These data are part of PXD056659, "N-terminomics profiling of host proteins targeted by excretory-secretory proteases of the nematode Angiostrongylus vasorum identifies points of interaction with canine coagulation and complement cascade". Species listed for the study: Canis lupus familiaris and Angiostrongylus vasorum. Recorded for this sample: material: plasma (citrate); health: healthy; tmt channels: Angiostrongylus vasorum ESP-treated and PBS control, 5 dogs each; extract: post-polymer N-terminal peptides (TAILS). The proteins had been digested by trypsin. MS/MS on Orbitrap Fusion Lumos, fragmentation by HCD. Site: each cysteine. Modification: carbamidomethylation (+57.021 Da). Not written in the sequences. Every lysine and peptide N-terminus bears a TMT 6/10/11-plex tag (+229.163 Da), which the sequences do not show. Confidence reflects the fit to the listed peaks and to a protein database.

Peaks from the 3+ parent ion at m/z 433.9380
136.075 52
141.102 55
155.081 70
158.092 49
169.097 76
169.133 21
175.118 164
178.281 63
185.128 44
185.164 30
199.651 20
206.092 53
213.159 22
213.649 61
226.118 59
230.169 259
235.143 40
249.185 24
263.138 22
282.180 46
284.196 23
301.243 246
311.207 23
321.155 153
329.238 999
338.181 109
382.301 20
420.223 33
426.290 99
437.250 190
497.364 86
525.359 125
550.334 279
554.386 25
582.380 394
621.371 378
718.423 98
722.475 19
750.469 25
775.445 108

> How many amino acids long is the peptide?
Residue count: 10.

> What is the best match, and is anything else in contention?
VPVGPALVYR
Reliability: firm, 99%

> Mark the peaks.
175.118	y1
338.181	y2
437.250	y3
550.334	y4
621.371	y5
718.423	y6
775.445	y7
329.238	b1
426.290	b2
525.359	b3
582.380	b4
750.469	b6
158.092	y1-NH3
321.155	y2-NH3
420.223	y3-NH3
301.243	a1
497.364	a3
554.386	a4
722.475	a6
141.102	int PA-CO
155.081	int GP
169.097	int PA
185.128	int AL
185.164	int LV-CO
213.159	int LV
226.118	int GPA
235.143	int VY-CO
263.138	int VY
282.180	int PAL
284.196	int ALV
136.075	imm(Y)
230.169	cleaved tag

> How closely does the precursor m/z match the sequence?
The calculated m/z is 433.9377, so the error is +0.6 ppm.

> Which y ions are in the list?
y1, y2, y3, y4, y5, y6 and y7.